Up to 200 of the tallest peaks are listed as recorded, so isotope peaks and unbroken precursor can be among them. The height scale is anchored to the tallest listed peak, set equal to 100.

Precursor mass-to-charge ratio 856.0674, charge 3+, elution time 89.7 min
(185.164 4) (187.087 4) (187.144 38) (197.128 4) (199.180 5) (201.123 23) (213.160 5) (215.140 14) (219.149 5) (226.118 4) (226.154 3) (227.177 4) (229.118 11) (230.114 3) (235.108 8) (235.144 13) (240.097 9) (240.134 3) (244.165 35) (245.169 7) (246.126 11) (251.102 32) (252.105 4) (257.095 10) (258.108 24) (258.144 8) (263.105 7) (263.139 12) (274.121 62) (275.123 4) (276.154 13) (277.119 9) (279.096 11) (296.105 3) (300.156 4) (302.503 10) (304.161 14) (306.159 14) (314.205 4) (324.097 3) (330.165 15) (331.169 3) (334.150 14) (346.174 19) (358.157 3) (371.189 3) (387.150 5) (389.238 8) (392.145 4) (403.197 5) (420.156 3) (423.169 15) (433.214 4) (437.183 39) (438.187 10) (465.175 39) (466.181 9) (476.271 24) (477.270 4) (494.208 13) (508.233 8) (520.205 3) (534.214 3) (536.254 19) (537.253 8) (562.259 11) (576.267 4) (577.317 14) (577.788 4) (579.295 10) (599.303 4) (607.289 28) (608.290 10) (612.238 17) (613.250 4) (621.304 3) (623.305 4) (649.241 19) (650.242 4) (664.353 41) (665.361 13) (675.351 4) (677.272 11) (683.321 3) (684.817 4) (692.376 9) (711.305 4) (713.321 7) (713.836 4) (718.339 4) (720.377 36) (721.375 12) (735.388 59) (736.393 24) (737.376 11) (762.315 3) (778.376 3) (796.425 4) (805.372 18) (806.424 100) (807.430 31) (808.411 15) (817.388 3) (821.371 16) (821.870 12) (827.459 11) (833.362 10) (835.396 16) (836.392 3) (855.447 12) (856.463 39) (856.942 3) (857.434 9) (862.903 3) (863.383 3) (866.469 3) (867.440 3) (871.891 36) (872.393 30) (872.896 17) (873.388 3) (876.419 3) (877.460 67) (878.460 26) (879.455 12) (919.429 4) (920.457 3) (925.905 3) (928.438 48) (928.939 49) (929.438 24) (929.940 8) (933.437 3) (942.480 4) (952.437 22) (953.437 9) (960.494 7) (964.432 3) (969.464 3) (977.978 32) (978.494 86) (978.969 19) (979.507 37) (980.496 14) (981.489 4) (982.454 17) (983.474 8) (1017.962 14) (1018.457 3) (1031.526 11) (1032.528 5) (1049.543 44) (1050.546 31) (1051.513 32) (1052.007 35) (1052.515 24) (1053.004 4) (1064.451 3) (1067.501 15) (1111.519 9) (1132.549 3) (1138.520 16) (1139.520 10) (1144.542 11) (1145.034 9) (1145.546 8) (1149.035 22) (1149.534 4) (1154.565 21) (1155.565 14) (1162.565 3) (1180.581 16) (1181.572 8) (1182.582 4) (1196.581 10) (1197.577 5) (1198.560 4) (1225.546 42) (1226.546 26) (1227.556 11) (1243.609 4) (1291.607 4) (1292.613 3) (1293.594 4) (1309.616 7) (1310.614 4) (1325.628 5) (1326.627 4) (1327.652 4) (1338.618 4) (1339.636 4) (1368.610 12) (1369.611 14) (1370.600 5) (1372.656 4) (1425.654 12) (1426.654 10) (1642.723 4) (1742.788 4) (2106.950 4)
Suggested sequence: DYWFVLTSESISWFKDEEER - almost certain, 99%
Mods: none; Formula: C119H164N26O38; Share of listed intensity explained: 31%; Bonds covered: 15 of 19
Ion assignments:
- a2, 251.102
- a2 13C, 252.105
- b2, 279.096
- y2, 304.161
- int(VLT), 314.205
- int(ESI), 330.165
- int(ESI) 13C, 331.169
- a3, 437.183
- a3 13C, 438.187
- b3, 465.175
- b3 13C, 466.181
- b4, 612.238
- y5, 677.272
- a5, 683.321
- b5, 711.305
- y11++, 713.321
- y6, 805.372
- y13++, 821.371
- y13++ 13C, 821.870
- y14-H2O++, 862.903
- y14-NH3++, 863.383
- y14++, 871.891
- y14++ 13C, 872.393
- y14++ 13C2, 872.896
- y15-H2O++, 919.429
- y15++, 928.438
- y15++ 13C, 928.939
- y15++ 13C2, 929.438
- y15++ 13C3, 929.940
- y7, 952.437
- y7 13C, 953.437
- y16-NH3++, 969.464
- y16++, 977.978
- y17++, 1051.513
- y17++ 13C, 1052.007
- y17++ 13C2, 1052.515
- b17++, 1067.501
- y8, 1138.520
- y8 13C, 1139.520
- y18++, 1144.542
- y18++ 13C, 1145.034
- y18++ 13C2, 1145.546
- y9, 1225.546
- y9 13C, 1226.546
- y9 13C2, 1227.556
- y10, 1338.618
- y11, 1425.654
- y11 13C, 1426.654
- y14, 1742.788
Another precursor seems to contribute: LC[+57.0215]YVALDFEQEM[+15.9949]ATAAASTSLEK, 3+, precursor 855.40. Ions: b2 274.121, y2 276.154, y3 389.238, y4 476.271, b4 536.254, y5 577.317, b5 607.289, y6 664.353, b6 720.377, y7 735.388, y8 806.424, b7 835.396, y9 877.460, y11 1049.543, y12 1196.581, y13 1325.628, b11 1368.610

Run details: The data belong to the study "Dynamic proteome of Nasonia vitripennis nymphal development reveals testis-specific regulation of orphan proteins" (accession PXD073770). This one is from Nasonia vitripennis. The proteins were cleaved with trypsin. What were the spectra measured on? Q Exactive HF.